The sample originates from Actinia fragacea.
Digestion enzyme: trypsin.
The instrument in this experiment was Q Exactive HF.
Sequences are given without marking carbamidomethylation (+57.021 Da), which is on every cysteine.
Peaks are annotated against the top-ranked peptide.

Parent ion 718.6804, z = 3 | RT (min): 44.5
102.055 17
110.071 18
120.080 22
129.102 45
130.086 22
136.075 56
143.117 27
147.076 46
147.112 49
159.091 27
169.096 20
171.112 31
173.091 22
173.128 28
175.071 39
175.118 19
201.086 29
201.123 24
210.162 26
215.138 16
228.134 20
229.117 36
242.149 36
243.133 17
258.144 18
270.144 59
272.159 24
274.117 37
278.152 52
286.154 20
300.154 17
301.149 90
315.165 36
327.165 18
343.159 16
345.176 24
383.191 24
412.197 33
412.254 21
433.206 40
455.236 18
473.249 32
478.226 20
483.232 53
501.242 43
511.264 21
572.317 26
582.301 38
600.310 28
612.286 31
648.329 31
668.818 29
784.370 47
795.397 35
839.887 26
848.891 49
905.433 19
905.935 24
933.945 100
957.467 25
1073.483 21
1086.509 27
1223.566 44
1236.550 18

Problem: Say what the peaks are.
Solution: {"102.055": "imm E", "110.071": "imm H", "129.102": "y1-H2O", "130.086": "y1-NH3", "136.075": "imm Y", "147.076": "a2", "147.112": "y1", "175.071": "b2", "258.144": "internal-SLG", "270.144": "b3-H2O", "278.152": "y2", "300.154": "internal-GLE", "315.165": "internal-NSI", "327.165": "b4-H2O", "345.176": "b4", "478.226": "internal-YNSI", "612.286": "y10^2+", "784.370": "y14^2+", "839.887": "y15-H2O^2+", "848.891": "y15^2+", "905.433": "y16^2+", "905.935": "y16^2+ iso1", "933.945": "y17^2+", "957.467": "y8", "1086.509": "y9", "1223.566": "y10"}

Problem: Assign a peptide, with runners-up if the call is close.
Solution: SSLGLESSGIHETTYNSIMK
Match confidence: strong, 90%

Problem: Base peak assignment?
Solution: The signal at m/z 933.945 corresponds to y17^2+, namely the last 17 residues (GLESSGIHETTYNSIMK), charge 2+.